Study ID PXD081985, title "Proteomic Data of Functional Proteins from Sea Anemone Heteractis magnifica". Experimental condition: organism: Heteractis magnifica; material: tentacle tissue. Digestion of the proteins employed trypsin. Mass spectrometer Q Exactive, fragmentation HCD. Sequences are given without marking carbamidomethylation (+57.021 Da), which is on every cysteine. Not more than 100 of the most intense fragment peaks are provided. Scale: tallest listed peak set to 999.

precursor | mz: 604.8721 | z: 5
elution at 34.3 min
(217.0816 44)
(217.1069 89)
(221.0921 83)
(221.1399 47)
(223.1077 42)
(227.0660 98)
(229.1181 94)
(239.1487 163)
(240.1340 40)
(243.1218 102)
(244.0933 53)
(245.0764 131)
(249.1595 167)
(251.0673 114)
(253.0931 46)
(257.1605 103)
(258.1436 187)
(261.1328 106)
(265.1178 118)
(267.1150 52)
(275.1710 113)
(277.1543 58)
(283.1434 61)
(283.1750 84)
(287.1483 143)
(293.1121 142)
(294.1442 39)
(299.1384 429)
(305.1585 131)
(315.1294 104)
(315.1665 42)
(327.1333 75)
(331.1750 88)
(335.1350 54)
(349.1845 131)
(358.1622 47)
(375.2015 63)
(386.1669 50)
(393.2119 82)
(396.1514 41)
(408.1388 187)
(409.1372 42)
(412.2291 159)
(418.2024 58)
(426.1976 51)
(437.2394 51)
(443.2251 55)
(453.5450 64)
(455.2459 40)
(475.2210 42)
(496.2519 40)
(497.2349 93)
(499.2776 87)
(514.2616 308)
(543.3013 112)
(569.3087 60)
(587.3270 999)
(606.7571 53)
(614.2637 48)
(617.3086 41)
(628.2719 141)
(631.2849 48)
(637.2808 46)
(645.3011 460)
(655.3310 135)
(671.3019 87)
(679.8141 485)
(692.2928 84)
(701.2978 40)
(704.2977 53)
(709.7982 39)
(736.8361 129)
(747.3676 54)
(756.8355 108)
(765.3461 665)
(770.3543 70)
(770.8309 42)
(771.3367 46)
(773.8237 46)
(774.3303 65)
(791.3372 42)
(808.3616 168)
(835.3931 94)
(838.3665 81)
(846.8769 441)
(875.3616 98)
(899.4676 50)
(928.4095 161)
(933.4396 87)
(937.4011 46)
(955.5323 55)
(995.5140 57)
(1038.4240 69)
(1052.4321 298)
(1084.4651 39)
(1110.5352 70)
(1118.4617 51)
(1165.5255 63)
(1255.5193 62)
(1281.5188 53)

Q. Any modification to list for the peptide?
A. Yes - deamidation on N20.

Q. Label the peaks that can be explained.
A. 765.3461 y13++ | 679.8141 y11++ | 645.3011 b6 | 846.8769 y14++ | 299.1384 int(YY-CO) | 514.2616 b5 | 1052.4321 b9 | 408.1388 int(YED) | 258.1436 y2-NH3 | 808.3616 b7 | 249.1595 int(LY-CO) | 928.4095 y15++ | 412.2291 y3 | 293.1121 int(YE) | 628.2719 b6-NH3 | 655.3310 y5 | 245.0764 int(ED) | 736.8361 y12++ | 265.1178 int(YE-CO) | 275.1710 y2 | 756.8355 y13-NH3++ | 315.1294 int(ADQ) | 257.1605 y2-H2O | 227.0660 int(ED-H2O) | 229.1181 int(DL) | 497.2349 b5-NH3 | 671.3019 y11-NH3++ | 221.0921 int(YG) | 838.3665 y14-NH3++ | 327.1333 int(YY) | 770.3543 y6 | 453.5450 y11+++ | 1165.5255 b10 | 277.1543 int(LY) | 443.2251 b4 | 335.1350 int(YGN) | 244.0933 int(DQ) | 704.2977 int(PYRGDN[Deamidated]) | 426.1976 b4-NH3 | 386.1669 int(ADQA) | 631.2849 y10++ | 358.1622 int(EDL) | 937.4011 b8 | 217.0816 int(ED-CO) | 791.3372 b7-NH3 | 315.1665 b3 | 617.3086 a6 | 496.2519 b5-H2O

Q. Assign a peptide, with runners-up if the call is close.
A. KADQAMYEDLYYGNPYRGDN[Deamidated]GWHQK, 0.98